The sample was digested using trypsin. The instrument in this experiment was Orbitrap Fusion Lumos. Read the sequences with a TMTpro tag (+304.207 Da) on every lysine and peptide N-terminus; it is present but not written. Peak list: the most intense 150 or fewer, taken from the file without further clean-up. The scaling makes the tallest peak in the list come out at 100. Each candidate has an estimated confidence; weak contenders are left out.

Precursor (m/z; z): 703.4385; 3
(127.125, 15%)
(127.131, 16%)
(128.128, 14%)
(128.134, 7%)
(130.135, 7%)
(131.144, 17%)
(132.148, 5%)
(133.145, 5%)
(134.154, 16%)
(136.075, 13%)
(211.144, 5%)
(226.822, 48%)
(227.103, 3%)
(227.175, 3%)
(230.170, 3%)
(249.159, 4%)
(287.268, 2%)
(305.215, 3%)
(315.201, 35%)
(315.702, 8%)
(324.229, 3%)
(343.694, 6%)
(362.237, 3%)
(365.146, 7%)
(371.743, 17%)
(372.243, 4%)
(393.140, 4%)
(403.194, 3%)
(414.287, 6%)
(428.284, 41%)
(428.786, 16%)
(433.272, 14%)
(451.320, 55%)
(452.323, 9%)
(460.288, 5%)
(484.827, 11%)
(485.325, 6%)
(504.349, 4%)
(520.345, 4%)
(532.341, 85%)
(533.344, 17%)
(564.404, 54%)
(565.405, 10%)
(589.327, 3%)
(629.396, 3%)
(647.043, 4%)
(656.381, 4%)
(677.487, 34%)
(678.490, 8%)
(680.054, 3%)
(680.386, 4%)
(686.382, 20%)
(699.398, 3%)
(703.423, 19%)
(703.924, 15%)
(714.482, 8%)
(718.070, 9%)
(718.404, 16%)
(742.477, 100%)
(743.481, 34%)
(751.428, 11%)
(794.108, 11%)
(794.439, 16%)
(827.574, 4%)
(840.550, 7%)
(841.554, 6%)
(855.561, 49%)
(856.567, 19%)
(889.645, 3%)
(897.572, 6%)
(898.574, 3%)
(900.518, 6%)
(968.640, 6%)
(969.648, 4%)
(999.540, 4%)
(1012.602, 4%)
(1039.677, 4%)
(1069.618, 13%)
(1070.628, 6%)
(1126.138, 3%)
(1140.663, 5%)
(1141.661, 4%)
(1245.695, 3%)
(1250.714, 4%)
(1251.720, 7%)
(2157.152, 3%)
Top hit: GAVPIILAGN(deam)GYLLK - almost certain
Modifications: deamidation on N10 | Molecular formula: C87[13C]14H168N18[15N]4O25 | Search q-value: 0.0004
Ions assigned:
m/z 127.125: tag reporter
m/z 127.131: tag reporter
m/z 128.128: tag reporter
m/z 128.134: tag reporter
m/z 130.135: tag reporter
m/z 131.144: tag reporter
m/z 132.148: tag reporter
m/z 133.145: tag reporter
m/z 134.154: tag reporter
m/z 136.075: immonium Y
m/z 211.144: int(PI)
m/z 227.175: int(II)
m/z 305.215: intact tag
m/z 324.229: int(PII)
m/z 362.237: b1+
m/z 393.140: int(GN(deam)GY)
m/z 433.272: b2+
m/z 451.320: y1+
m/z 452.323: y1+ isotope
m/z 504.349: a3+
m/z 532.341: b3+
m/z 533.344: b3+ isotope
m/z 564.404: y2+
m/z 565.405: y2+ isotope
m/z 629.396: b4+
m/z 677.487: y3+
m/z 678.490: y3+ isotope
m/z 714.482: a5+
m/z 742.477: b5+
m/z 743.481: b5+ isotope
m/z 840.550: y4+
m/z 841.554: y4+ isotope
m/z 855.561: b6+
m/z 856.567: b6+ isotope
m/z 897.572: y5+
m/z 898.574: y5+ isotope
m/z 968.640: b7+
m/z 969.648: b7+ isotope
m/z 1012.602: y6+
m/z 1039.677: b8+
m/z 1069.618: y7+
m/z 1070.628: y7+ isotope
m/z 1140.663: y8+
m/z 1141.661: y8+ isotope
m/z 1251.720: b11-NH3+